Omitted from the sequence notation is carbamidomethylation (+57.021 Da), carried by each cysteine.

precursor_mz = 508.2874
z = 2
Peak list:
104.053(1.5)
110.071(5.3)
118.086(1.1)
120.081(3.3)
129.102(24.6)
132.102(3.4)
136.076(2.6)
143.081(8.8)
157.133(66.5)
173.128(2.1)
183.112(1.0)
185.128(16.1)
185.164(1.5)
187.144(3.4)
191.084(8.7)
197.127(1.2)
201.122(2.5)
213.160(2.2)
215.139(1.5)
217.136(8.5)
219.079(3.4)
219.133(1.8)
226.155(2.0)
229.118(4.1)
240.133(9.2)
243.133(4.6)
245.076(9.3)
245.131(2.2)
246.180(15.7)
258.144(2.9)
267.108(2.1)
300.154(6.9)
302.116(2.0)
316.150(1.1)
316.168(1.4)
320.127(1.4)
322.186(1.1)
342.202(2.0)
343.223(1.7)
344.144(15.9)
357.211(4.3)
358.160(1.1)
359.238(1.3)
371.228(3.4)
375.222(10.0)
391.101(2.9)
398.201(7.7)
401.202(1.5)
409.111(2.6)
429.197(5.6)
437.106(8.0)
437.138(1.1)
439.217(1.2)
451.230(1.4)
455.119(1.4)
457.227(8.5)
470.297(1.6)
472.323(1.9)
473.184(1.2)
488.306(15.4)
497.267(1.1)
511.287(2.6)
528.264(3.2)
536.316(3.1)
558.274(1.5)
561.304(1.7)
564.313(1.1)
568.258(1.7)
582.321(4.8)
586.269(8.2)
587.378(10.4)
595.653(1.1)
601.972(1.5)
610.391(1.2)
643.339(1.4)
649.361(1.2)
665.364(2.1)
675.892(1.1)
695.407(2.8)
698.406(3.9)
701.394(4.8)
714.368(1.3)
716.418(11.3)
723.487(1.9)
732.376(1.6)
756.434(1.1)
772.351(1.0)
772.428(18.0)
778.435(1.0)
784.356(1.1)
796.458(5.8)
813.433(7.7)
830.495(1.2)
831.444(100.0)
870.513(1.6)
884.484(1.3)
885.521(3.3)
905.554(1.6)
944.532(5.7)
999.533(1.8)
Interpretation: AIDEVLEKV
Certainty: very high
Mods: none; Formula: C45H78N10O16; From protein: Probable ATP-dependent RNA helicase DDX60-like (DDX60L, Q5H9U9)
Peak annotations: y1+ 118.086, a2+ 157.133, b2+ 185.128, int(VL-CO) 185.164, int(ID-CO) 201.122, int(VL) 213.160, int(LE-CO) 215.139, int(ID) 229.118, int(EK-H2O) 240.133, int(LE) 243.133, int(DE) 245.076, y2+ 246.180, int(EK) 258.144, b3+ 300.154, int(EVL) 342.202, int(DEV) 344.144, y3-H2O+ 357.211, int(IDE) 358.160, int(LEK) 371.228, y3+ 375.222, a4+ 401.202, b4+ 429.197, int(IDEV) 457.227, y4-H2O+ 470.297, y4+ 488.306, b5+ 528.264, y5+ 587.378, y6-H2O+ 698.406, y6+ 716.418, y7-H2O+ 813.433, y7+ 831.444, y8+ 944.532

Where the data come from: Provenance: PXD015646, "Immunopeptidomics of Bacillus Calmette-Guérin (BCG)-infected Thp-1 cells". Experimental condition: organism: Homo sapiens infected with Mycobacterium bovis BCG; strain: THP-1; material: macrophage-like cells (PMA-differentiated); treatment: infection with BCG-GFP; extract: HLA class I-bound peptides (W6/32 immunoprecipitation); fraction: pooled odd HPLC fractions. These are peptides measured without any protease digest. For these measurements the instrument was Orbitrap Fusion Lumos.